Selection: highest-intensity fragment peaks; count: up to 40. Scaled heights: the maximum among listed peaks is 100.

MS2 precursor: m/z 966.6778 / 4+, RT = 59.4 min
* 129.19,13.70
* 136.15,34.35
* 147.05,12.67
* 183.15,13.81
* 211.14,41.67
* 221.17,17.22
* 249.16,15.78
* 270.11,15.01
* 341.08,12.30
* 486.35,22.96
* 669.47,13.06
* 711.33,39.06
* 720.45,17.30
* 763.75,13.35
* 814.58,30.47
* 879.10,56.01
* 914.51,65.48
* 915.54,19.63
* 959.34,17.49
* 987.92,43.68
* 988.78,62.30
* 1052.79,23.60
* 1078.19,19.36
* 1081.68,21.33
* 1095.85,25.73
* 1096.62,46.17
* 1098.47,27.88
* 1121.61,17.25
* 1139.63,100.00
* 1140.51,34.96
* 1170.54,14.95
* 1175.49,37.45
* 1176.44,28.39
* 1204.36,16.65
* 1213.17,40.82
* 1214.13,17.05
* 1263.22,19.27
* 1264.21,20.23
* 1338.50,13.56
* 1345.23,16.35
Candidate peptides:
1) TDSTHSSNESEYTFSSEFAETEDIAPRTEEPIEK | 0.90
Chemical formula: C163H243N41O68; Cleavages seen: 15 of 33; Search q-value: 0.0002; Source protein: Unconventional myosin-Va (Myo5a, Q99104); Location: 1113-1146; Taxon: Mus musculus; Neutral mass: 3862.682 Da
Fragment ions: 129.19 -> y1-H2O; 136.15 -> immonium Y; 147.05 -> y1; 486.35 -> y4; 720.45 -> b13^2+; 763.75 -> y13^2+; 814.58 -> y14^2+; 879.10 -> y15^2+; 914.51 -> y16^2+; 959.34 -> b9; 987.92 -> y17^2+; 1052.79 -> y18^2+; 1081.68 -> y9-NH3; 1095.85 -> y19^2+; 1098.47 -> y9; 1139.63 -> y20^2+; 1175.49 -> b11; 1176.44 -> b11 iso1; 1204.36 -> y21-H2O^2+; 1213.17 -> y21^2+; 1338.50 -> b12; 1345.23 -> y23^2+

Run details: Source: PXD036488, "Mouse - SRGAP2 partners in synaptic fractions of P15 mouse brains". The analysed material came from Mus musculus. Recorded for this sample: strain: Swiss; material: brain synaptic membrane fraction; time: postnatal day 15; extract: co-immunoprecipitation, on-bead tryptic digest. Proteolytic enzyme: trypsin. The measurements used Orbitrap Fusion as the mass spectrometer and HCD for fragmentation. Fragment m/z values are accurate only to about 0.5.